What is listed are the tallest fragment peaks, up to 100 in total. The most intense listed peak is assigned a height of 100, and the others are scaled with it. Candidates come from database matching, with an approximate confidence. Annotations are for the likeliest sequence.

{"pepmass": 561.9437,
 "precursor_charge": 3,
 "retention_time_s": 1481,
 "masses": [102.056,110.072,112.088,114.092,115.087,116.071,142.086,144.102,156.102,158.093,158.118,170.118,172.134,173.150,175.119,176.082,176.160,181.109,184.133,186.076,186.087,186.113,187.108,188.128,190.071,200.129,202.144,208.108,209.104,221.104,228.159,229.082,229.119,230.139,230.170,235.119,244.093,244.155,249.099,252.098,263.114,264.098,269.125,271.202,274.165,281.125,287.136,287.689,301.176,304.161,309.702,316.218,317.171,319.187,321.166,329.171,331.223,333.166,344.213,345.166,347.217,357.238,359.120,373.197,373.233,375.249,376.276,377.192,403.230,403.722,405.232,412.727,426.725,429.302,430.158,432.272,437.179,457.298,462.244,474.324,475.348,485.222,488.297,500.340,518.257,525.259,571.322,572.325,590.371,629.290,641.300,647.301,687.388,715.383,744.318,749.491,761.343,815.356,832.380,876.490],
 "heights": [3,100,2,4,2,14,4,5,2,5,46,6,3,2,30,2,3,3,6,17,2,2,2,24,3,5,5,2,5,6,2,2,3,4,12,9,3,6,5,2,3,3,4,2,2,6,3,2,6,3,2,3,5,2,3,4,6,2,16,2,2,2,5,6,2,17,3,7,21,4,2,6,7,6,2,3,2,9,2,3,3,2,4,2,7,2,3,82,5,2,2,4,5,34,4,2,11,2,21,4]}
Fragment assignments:
102.056  imm E
110.072  imm H
112.088  imm R-NH3
158.093  y1-NH3
175.119  y1
181.109  internal HA-CO
186.087  internal AN
209.104  internal HA
229.119  internal ID
230.170  tag ion
244.093  internal NE
263.114  internal E[Methyl]H-H2O
281.125  internal E[Methyl]H
287.136  y2-NH3
304.161  y2
316.218  a1
344.213  b1
359.120  internal NED
403.230  y3
426.725  b5^2
429.302  a2
430.158  internal ANED
457.298  b2
462.244  b6^2
485.222  y8^2
518.257  y4
572.325  b3
629.290  y5-H2O
641.300  b9^2
647.301  y5
687.388  a4
715.383  b4
744.318  y6-NH3
761.343  y6
815.356  y7-NH3
832.380  y7
Top candidate: [TMT6plex]-NIDE[Methyl]HANEDVER
Match confidence: high
Not ruled out: none
Calculated monoisotopic mass: 1682.8063 Da
Precursor mass error: +1.8 ppm
Matched intensity: 57%
Cleavages seen: 11 of 11
Protein match: Ras-related protein Rab-10 (Rab10, P61027)
Residues: 106-117
Precursor neutral mass: 1682.809 Da
Order taken from the database: none

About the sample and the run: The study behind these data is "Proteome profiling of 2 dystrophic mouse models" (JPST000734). This sample is of Mus musculus origin. The sample: strain: C57BL/6 background; material: tibialis anterior muscle; health: mixed: healthy and Duchenne muscular dystrophy models; time: 16 weeks of age; multiplexed genotypes: wild type, mdx, mdx52 (3 mice each); fraction: IEF fraction 34. For digestion, trypsin was used. Recorded with HCD fragmentation (instrument: Q Exactive).